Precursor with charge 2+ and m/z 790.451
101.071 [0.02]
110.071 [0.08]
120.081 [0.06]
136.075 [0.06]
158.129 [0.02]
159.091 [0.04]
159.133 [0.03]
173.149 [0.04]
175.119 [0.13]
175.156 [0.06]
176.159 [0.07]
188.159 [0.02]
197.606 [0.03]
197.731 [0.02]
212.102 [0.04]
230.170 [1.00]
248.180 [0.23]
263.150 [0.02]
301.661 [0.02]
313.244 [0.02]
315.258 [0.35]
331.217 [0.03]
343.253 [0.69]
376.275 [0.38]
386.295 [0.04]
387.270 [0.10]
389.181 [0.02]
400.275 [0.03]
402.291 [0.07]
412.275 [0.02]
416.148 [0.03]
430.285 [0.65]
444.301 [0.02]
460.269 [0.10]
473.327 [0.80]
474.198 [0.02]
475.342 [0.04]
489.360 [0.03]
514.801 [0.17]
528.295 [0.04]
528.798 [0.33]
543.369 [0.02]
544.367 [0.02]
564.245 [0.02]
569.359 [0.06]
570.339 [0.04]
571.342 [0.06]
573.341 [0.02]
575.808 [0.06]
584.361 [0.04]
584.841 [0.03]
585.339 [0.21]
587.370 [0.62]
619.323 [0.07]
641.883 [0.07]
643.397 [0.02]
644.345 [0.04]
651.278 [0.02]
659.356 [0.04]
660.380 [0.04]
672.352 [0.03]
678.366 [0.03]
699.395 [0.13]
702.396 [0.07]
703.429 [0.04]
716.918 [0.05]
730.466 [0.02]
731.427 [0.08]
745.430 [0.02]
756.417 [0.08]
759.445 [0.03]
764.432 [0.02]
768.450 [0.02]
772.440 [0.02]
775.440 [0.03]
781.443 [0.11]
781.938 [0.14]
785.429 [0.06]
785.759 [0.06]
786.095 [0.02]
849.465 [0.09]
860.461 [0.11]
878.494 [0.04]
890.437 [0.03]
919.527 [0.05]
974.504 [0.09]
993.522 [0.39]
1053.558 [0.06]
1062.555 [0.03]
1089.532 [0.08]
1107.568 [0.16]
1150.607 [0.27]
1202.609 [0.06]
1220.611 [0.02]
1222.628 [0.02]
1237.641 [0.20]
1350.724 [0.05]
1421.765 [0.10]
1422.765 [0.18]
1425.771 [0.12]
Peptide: (+229.16)-ISPGFFDNPK(+229.16)
Confidence: very strong
Mods: a TMT 6/10/11-plex tag on the N-terminus and a TMT 6/10/11-plex tag on K10 | Monoisotopic mass: 1578.8812 Da | Cleavages seen: 9 of 9 | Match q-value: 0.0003 | Residues the ladder does not order: none
Ions assigned: 376.275 = y1 | 473.327 = y2 | 587.370 = y3 | 702.396 = y4 | 849.465 = y5 | 1053.558 = y7 | 1150.607 = y8 | 575.808 = y8++ | 1237.641 = y9 | 619.323 = y9++ | 343.253 = b1 | 430.285 = b2 | 584.361 = b4 | 731.427 = b5 | 878.494 = b6 | 993.522 = b7 | 1107.568 = b8 | 569.359 = y3-H2O | 570.339 = y3-NH3 | 1220.611 = y9-NH3 | 412.275 = b2-H2O | 315.258 = a1 | 402.291 = a2 | 703.429 = a5 | 781.443 = parent-H2O++ | 781.938 = parent-NH3++ | 212.102 = internal NP | 389.181 = internal SPGF | 474.198 = internal FDNP | 564.245 = internal PGFFD | 120.081 = imm. F | 230.170 = cleaved tag

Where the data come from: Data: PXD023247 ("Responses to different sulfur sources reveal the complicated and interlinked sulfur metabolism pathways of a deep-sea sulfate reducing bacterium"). The sample was prepared from Oceanidesulfovibrio marinus. Sample conditions: run type: fraction series; strain: CS1; material: cells. The digest was prepared with trypsin. The mass spectrometer used was Q Exactive Plus, with HCD as the fragmentation method.